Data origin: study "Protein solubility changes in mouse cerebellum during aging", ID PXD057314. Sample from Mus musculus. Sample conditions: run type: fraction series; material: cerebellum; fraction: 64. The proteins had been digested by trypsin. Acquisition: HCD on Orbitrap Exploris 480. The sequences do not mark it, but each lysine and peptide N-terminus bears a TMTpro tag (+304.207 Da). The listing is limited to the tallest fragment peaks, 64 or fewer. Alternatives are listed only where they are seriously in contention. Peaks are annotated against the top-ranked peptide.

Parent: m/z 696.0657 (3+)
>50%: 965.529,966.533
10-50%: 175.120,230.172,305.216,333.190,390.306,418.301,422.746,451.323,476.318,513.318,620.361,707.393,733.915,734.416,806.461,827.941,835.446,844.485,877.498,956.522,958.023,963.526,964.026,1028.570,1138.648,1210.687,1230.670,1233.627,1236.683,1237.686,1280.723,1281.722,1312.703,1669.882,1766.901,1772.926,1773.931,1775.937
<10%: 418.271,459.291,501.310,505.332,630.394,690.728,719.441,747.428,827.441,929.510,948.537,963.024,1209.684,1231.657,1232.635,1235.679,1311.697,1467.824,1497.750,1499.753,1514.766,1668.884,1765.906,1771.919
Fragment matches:
- 305.216: tag ion
- 390.306: a1
- 418.271: y4++
- 418.301: b1
- 451.323: y1
- 505.332: b2
- 620.361: b3
- 707.393: b4
- 719.441: y3-NH3
- 733.915: y11++
- 734.416: y11++ 13C
- 806.461: b5
- 877.498: b6
- 948.537: b7
- 1138.648: y7
- 1209.684: y8
- 1233.627: b10-H2O
- 1280.723: y9
- 1668.884: y13
Top hit: LSDSVAASSEVERK
Estimated probability: 0.99
PTMs: only the fixed ones
Formula: C76[13C]14H154N20[15N]4O31
Calculated mass: 2085.1563 Da
Mass error: +9.1 ppm
Bond coverage: 9 of 13
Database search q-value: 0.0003
Protein: Thyroid hormone receptor interactor 11 (Trip11, B2RY51)
Species: Mus musculus
Residues whose order the peaks leave open: S8-E10, V11-R13